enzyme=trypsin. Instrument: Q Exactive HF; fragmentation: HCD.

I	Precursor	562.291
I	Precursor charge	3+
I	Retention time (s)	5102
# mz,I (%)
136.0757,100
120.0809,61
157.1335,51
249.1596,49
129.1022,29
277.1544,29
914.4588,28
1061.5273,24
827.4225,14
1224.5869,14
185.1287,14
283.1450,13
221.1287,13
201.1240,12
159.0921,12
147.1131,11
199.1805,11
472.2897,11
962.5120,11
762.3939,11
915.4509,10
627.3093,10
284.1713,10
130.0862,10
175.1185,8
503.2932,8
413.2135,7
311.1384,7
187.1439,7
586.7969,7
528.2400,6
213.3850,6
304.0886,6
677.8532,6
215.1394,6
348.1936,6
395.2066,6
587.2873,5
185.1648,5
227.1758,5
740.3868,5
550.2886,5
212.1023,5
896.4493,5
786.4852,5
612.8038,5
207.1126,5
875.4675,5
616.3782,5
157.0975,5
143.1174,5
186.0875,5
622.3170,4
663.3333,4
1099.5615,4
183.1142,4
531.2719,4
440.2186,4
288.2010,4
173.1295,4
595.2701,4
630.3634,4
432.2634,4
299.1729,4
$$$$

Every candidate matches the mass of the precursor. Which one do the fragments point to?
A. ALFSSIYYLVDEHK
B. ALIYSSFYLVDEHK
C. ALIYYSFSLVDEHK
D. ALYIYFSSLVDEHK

D, ALYIYFSSLVDEHK. Counting the matched b and y ions gives 8 for A, 10 for B, 13 for C and 15 for D.

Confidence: confident, 99%
Matched peaks:
* 147.1131 = y(1)
* 284.1713 = y(2)
* 413.2135 = y(3)
* 207.1126 = y(3)++
* 528.2400 = y(4)
* 627.3093 = y(5)
* 740.3868 = y(6)
* 827.4225 = y(7)
* 914.4588 = y(8)
* 1061.5273 = y(9)
* 531.2719 = y(9)++
* 1224.5869 = y(10)
* 612.8038 = y(10)++
* 185.1287 = b(2)
* 348.1936 = b(3)
* 129.1022 = y(1)-H2O
* 130.0862 = y(1)-NH3
* 395.2066 = y(3)-H2O
* 896.4493 = y(8)-H2O
* 157.1335 = a(2)
* 173.1295 = int SL-CO
* 183.1142 = int SL-H2O
* 201.1240 = int SL
* 249.1596 = int LY-CO
* 277.1544 = int LY
* 283.1450 = int YF-CO
* 311.1384 = int YF
* 440.2186 = int YIY
* 587.2873 = int YIYF
* 120.0809 = Imm-F
* 136.0757 = Imm-Y